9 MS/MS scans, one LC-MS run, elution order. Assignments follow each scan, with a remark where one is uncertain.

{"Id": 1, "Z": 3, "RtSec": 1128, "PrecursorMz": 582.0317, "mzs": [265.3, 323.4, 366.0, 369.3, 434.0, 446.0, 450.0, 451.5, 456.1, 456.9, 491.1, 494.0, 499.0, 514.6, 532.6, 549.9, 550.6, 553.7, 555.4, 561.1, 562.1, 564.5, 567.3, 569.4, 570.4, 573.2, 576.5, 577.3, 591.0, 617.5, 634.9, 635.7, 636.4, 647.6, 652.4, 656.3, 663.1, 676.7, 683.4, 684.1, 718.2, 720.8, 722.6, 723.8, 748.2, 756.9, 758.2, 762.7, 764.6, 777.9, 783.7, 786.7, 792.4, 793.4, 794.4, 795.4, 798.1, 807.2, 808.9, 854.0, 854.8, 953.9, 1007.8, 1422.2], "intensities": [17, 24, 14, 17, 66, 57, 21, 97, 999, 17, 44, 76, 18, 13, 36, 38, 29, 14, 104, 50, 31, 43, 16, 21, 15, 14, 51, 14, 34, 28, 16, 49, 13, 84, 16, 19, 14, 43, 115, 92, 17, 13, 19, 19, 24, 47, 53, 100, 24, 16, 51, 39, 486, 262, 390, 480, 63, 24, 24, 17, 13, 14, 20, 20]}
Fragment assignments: y1 +K[+304.2071] 451.5, y2 +L 564.5, y3 +A 635.7, y4 +E 764.6, y6 +EN 1007.8, b2^2 +[+304.2071]-K[+304.2071]E 434.0, b3^2 +N 491.1, b4^2 +E 555.4, b5^2 +A 591.0, b6^2 +L 647.6, y3-H2O 617.5, p-H2O^3 576.5
Interpretation: [+304.2071]-K[+304.2071]ENEALK[+304.2071]
Reliability: 75%
Alternatives: [+304.2071]-K[+304.2071]NEEALK[+304.2071] (10%)
Different peptides fit this precursor.

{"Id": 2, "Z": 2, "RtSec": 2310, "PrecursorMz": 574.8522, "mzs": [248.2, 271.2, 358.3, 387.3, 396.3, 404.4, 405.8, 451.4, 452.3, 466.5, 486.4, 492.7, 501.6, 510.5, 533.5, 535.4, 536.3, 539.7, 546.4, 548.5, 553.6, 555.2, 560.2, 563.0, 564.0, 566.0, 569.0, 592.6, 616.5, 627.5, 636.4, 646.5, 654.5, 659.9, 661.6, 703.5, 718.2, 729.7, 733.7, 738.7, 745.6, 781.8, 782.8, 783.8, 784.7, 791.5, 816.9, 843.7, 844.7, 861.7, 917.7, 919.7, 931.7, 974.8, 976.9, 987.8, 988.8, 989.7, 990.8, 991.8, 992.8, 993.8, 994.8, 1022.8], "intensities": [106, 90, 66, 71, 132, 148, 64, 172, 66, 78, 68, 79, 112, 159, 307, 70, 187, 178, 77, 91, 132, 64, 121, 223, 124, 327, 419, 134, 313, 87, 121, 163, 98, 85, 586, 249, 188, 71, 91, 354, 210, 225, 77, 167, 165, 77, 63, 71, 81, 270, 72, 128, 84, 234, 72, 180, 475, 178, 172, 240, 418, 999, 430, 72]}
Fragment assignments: y5 616.5, y6 +E 745.6, b1 +[+304.2071]-V 404.4, b2 +E 533.5, b3 +L 646.5, b4 +S 733.7, b5 +Q 861.7, b6 +L 974.8, y4-NH3 486.4, b5-H2O 843.7, b5-NH3 844.7, p-H2O^2 566.0
Interpretation: [+304.2071]-VELSQLR
Reliability: 80%
Alternatives: something else (20%)

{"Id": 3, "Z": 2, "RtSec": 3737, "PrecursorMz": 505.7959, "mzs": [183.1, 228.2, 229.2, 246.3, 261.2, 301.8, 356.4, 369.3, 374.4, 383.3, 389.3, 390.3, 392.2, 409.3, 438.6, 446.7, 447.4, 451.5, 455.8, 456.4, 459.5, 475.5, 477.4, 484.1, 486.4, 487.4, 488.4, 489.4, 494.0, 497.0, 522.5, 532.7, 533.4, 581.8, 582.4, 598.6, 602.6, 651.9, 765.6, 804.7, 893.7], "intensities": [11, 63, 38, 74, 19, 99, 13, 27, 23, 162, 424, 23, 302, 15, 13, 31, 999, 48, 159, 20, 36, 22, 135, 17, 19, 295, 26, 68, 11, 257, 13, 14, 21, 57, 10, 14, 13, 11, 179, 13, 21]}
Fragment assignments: -
Interpretation: unassigned

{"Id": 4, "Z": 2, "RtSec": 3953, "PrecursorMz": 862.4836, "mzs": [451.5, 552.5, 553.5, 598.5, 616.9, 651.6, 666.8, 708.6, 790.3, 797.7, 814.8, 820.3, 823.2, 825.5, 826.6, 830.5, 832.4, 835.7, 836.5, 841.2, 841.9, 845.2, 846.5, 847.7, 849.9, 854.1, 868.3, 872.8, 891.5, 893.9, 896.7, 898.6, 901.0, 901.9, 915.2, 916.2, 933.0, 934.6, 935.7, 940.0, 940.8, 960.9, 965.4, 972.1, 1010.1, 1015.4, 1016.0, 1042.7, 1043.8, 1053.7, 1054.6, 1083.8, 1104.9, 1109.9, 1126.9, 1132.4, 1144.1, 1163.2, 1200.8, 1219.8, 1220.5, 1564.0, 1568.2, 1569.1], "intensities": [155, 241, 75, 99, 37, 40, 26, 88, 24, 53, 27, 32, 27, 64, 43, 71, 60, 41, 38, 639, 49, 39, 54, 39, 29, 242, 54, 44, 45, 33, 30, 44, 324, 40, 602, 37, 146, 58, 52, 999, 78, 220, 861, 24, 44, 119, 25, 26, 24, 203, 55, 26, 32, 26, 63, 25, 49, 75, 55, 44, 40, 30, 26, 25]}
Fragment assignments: -
Interpretation: unidentified

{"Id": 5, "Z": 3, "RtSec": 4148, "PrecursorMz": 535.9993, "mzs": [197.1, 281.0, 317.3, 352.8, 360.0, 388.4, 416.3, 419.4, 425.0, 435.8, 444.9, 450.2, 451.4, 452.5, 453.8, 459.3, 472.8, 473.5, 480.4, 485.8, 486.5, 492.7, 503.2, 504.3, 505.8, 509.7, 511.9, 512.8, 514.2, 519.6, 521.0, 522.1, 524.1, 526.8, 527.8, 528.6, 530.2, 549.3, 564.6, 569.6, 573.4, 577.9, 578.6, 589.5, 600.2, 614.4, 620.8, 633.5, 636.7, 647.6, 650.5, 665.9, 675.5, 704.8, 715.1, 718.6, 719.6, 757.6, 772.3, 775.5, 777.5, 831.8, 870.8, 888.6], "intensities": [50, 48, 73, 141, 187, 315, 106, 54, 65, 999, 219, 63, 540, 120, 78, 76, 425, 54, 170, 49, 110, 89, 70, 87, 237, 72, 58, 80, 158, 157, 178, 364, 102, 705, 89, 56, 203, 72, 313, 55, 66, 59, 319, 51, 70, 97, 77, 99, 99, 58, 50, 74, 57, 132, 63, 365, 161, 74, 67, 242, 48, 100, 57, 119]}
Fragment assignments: y1 +K[+304.2071] 451.4, y2 +L 564.6, y4 +NP 775.5, y4^2 388.4, b5^2 416.3, b7^2 +NP 522.1, b8^2 +L 578.6, y1 isotope 452.5
Interpretation: [+304.2071]-QPLTSNPLK[+304.2071]
Reliability: 25%
Alternatives: something else (75%)

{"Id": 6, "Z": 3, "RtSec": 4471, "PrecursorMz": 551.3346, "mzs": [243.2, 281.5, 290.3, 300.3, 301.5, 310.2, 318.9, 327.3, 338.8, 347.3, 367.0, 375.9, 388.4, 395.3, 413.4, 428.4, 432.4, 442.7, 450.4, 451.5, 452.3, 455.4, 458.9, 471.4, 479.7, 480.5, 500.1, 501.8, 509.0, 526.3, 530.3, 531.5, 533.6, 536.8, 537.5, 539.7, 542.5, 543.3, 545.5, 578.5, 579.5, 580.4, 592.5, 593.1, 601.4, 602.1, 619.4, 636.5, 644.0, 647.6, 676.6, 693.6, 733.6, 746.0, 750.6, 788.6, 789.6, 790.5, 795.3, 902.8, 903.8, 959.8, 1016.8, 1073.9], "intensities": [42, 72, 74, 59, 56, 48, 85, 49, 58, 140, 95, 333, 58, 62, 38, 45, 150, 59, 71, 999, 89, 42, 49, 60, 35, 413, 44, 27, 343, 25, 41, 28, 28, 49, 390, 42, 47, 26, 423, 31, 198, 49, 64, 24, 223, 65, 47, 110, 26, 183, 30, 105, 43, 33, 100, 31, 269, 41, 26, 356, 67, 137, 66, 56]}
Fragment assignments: y1 +K[+304.2071] 451.5, y3 +LE 693.6, y3^2 347.3, b6 959.8, b6^2 480.5, b8^2 +LE 601.4, y3-NH3 676.6, y4-NH3 789.6, p-H2O^3 545.5, y1 isotope 452.3, y4-NH3 isotope 790.5
Interpretation: [+304.2071]-APEFPILEK[+304.2071]
Reliability: 45%
Alternatives: something else (55%)

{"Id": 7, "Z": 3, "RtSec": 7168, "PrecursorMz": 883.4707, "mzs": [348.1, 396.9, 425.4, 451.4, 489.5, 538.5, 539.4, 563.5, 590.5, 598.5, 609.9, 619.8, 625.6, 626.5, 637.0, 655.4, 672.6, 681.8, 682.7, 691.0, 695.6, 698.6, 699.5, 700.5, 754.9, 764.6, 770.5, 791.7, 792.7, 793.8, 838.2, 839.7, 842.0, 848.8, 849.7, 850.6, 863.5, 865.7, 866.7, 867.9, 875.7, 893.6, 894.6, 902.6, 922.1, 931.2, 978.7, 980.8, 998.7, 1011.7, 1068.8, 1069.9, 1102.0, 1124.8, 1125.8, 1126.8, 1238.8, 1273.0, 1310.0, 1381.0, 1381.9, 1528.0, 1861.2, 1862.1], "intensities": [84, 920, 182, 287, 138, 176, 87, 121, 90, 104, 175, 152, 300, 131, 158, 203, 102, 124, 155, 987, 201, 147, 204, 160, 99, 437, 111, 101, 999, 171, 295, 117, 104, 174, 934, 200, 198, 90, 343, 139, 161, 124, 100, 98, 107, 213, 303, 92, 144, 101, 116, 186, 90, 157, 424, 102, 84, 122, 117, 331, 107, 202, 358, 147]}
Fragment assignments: -
Interpretation: no reliable match

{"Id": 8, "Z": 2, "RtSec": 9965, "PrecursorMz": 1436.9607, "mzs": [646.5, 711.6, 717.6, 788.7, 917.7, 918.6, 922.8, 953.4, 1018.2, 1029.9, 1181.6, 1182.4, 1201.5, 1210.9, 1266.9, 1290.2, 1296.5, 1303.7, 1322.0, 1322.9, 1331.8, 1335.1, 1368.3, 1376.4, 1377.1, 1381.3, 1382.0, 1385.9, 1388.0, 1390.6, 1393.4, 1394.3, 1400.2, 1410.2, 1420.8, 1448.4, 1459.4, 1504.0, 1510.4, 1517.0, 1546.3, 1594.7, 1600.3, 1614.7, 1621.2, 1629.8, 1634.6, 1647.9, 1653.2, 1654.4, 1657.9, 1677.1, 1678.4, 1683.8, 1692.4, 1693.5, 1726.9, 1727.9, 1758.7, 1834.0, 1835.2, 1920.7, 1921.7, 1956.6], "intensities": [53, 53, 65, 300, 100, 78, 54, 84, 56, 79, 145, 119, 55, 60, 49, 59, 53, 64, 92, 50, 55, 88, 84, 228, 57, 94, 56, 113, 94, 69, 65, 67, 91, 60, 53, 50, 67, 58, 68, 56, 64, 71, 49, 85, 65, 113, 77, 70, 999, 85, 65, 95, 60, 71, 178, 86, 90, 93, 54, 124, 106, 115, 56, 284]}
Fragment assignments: -
Interpretation: no peptide assigned

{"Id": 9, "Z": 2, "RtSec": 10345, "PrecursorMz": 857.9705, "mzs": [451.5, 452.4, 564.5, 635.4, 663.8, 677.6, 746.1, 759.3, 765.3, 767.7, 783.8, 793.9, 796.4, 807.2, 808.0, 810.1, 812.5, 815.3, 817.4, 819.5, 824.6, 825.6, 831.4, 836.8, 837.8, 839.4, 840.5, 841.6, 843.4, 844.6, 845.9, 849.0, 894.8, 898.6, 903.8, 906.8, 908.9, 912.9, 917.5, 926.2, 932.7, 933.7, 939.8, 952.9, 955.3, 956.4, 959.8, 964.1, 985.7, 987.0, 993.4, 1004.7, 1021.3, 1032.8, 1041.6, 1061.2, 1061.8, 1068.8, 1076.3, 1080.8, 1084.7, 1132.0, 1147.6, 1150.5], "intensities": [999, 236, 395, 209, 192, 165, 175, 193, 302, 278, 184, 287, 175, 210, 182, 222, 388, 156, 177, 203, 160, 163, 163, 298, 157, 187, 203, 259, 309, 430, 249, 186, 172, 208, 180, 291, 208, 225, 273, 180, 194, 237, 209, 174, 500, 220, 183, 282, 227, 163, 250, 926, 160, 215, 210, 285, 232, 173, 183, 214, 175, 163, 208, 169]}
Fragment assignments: -
Interpretation: no reliable match

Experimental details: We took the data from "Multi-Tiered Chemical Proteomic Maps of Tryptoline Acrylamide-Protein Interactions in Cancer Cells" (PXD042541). This one is from Homo sapiens. Sample details: strain: Ramos; material: cells. Peptides were generated by digestion with trypsin. The fragmentation method was CID. MS2 resolution: low (0.5 m/z tolerance).